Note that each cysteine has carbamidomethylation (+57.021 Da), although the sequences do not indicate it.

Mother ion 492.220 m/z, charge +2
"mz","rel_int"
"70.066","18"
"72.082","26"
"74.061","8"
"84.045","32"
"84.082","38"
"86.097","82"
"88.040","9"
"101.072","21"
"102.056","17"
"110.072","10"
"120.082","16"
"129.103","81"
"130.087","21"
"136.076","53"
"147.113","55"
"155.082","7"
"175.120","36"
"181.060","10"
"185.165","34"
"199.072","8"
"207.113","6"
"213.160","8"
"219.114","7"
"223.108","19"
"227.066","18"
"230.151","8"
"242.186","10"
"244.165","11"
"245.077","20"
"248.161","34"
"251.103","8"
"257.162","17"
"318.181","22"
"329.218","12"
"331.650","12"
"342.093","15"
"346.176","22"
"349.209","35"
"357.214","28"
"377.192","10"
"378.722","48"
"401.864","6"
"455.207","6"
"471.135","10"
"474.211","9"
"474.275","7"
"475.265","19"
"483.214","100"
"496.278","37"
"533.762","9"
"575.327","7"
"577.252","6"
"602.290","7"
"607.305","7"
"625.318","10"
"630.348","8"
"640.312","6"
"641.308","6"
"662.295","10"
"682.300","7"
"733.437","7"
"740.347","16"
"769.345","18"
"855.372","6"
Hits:
- QDDEFTTK - confident
Modified residues: none; Chemical formula: C41H62N10O18; Theoretical neutral mass: 982.4244 Da; Intensity explained: 46%; Bond coverage: 7 of 7; Protein's organism: Saccharomyces cerevisiae
Peak assignments: 483.214 is precursor-H2O^2, 129.103 is y1-H2O, 147.113 is y1, 84.082 is imm K-NH3, 496.278 is y4, 349.209 is y3, 248.161 is y2, 84.045 is imm E-H2O, 130.087 is y1-NH3, 101.072 is a1, 227.066 is b2-NH3, 102.056 is imm E, 740.347 is y6, 120.082 is imm F, 342.093 is b3-NH3, 471.135 is b4-NH3, 625.318 is y5, 88.040 is imm D, 74.061 is imm T, 230.151 is y2-H2O, 607.305 is y5-H2O, 855.372 is y7

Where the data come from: Source organism: Saccharomyces cerevisiae. Sample conditions: treatment: anti-FLAG pull-down (bait Xrn1-FLAG); extract: SDS-PAGE in-gel tryptic digest. Protein cleavage by trypsin. Instrument and fragmentation method: Q Exactive, HCD.